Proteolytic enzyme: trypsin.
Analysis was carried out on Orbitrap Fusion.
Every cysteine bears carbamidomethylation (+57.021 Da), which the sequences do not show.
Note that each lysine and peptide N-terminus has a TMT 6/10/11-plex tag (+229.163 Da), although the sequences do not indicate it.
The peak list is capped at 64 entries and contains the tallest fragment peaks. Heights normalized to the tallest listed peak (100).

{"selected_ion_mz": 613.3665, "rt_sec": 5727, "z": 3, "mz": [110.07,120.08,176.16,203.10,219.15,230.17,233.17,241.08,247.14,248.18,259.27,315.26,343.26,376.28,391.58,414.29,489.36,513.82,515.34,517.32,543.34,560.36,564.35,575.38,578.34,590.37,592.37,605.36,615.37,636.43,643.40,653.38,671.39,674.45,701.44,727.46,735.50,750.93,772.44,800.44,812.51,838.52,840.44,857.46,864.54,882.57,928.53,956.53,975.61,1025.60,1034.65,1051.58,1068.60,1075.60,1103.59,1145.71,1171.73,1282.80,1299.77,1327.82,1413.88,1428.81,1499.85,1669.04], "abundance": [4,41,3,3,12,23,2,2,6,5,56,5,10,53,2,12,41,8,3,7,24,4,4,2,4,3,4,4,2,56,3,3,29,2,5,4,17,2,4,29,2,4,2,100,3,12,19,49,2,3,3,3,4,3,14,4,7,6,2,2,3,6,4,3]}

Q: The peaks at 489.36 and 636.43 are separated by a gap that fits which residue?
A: A gap of 147.07 fits phenylalanine (F), residue mass 147.07.

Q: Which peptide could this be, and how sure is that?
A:
1. IAEQEGVFVFLK - 0.99

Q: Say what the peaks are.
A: 376.28 = y1, 489.36 = y2, 636.43 = y3, 735.50 = y4, 882.57 = y5, 343.26 = b1, 414.29 = b2, 543.34 = b3, 671.39 = b4, 800.44 = b5, 857.46 = b6, 956.53 = b7, 1103.59 = b8, 653.38 = b4-H2O, 840.44 = b6-NH3, 315.26 = a1, 515.34 = a3, 643.40 = a4, 772.44 = a5, 928.53 = a7, 1075.60 = a8, 219.15 = int. VF-CO, 247.14 = int. VF, 120.08 = Imm-F, 230.17 = intact tag

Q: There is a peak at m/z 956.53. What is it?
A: The peak at m/z 956.53 is the ion b7, which here means the first 7 residues (IAEQEGV), charge 1+.

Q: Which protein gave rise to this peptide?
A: Monothiol bacilliredoxin BrxC (brxC, P39914), residues 15 to 26.